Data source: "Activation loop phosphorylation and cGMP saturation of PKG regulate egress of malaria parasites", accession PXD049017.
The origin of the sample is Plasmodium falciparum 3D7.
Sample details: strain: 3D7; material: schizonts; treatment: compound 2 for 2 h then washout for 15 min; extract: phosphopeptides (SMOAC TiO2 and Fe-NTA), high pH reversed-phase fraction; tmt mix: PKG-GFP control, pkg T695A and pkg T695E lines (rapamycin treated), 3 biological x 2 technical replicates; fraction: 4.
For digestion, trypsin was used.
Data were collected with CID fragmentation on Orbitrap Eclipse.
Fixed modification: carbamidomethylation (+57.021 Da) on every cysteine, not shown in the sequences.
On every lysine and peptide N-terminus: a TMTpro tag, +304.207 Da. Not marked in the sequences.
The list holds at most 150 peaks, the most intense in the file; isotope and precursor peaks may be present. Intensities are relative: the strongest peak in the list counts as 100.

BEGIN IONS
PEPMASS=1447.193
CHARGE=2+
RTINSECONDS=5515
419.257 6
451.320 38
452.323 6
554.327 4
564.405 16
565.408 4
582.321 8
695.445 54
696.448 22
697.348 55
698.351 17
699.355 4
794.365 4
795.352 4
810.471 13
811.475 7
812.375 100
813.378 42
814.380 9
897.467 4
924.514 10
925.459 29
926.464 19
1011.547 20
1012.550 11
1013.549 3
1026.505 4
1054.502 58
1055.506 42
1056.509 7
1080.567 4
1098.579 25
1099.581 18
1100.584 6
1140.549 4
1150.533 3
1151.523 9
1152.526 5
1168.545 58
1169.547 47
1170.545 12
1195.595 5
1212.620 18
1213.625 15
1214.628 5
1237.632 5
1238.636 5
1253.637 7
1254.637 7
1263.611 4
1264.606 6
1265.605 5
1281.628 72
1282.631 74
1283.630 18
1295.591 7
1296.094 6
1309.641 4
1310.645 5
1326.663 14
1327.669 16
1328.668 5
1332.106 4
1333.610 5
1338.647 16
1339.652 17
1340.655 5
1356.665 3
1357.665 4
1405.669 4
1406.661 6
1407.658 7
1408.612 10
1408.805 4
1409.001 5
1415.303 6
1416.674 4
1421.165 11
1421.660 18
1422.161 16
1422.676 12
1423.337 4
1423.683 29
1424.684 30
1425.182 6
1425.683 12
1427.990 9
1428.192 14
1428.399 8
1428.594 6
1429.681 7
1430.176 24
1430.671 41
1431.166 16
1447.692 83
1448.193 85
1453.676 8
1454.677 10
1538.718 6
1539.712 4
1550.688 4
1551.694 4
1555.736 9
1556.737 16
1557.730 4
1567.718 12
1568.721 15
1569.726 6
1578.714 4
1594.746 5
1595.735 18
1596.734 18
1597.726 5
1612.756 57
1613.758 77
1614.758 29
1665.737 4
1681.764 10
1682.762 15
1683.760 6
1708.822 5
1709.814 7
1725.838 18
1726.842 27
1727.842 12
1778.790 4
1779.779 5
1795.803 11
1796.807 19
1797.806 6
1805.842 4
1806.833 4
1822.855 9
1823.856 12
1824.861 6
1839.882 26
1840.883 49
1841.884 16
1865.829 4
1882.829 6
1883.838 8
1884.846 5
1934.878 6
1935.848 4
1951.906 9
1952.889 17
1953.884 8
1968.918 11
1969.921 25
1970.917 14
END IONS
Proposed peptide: NYDDIENLGDNNNSSNDMLK
ID confidence: 99%
Formula: C107[13C]14H191N29[15N]4O46S
Calculated monoisotopic mass: 2892.3693 Da
Intensity explained: 77%
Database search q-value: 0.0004
From protein: protein-serine/threonine phosphatase (PF3D7_1138500, Q8IHY0)
Ions assigned:
419.257	b1
451.320	y1
452.323	y1+i
554.327	a2
564.405	y2
565.408	y2+i
582.321	b2
695.445	y3
696.448	y3+i
697.348	b3
698.351	b3+i
699.355	b3+2i
794.365	b4-H2O
795.352	b4-NH3
810.471	y4
811.475	y4+i
812.375	b4
813.378	b4+i
814.380	b4+2i
897.467	a5
924.514	y5
925.459	b5
926.464	b5+i
1011.547	y6
1012.550	y6+i
1013.549	y6+2i
1026.505	a6
1054.502	b6
1055.506	b6+i
1056.509	b6+2i
1080.567	y7-H2O
1098.579	y7
1099.581	y7+i
1100.584	y7+2i
1140.549	a7
1150.533	b7-H2O
1151.523	b7-NH3
1152.526	b7-NH3+i
1168.545	b7
1169.547	b7+i
1170.545	b7+2i
1195.595	y8-NH3
1212.620	y8
1213.625	y8+i
1214.628	y8+2i
1253.637	a8
1254.637	a8+i
1263.611	b8-H2O
1264.606	b8-NH3
1265.605	b8-NH3+i
1281.628	b8
1282.631	b8+i
1283.630	b8+2i
1309.641	y9-NH3
1310.645	y9-NH3+i
1326.663	y9
1327.669	y9+i
1328.668	y9+2i
1338.647	b9
1339.652	b9+i
1340.655	b9+2i
1423.683	y10-NH3
1424.684	y10-NH3+i
1425.683	a10
1453.676	b10
1454.677	b10+i
1538.718	y11-NH3
1539.712	y11-NH3+i
1550.688	b11-NH3
1551.694	b11-NH3+i
1555.736	y11
1556.737	y11+i
1557.730	y11+2i
1567.718	b11
1568.721	b11+i
1569.726	b11+2i
1594.746	y12-H2O
1595.735	y12-NH3
1596.734	y12-NH3+i
1597.726	y12-NH3+2i
1612.756	y12
1613.758	y12+i
1614.758	y12+2i
1681.764	b12
1682.762	b12+i
1683.760	b12+2i
1708.822	y13-NH3
1709.814	y13-NH3+i
1725.838	y13
1726.842	y13+i
1727.842	y13+2i
1778.790	b13-NH3
1779.779	b13-NH3+i
1795.803	b13
1796.807	b13+i
1797.806	b13+2i
1822.855	y14-NH3
1823.856	y14-NH3+i
1824.861	y14-NH3+2i
1839.882	y14
1840.883	y14+i
1841.884	y14+2i
1882.829	b14
1883.838	b14+i
1884.846	b14+2i
1951.906	y15-NH3
1968.918	y15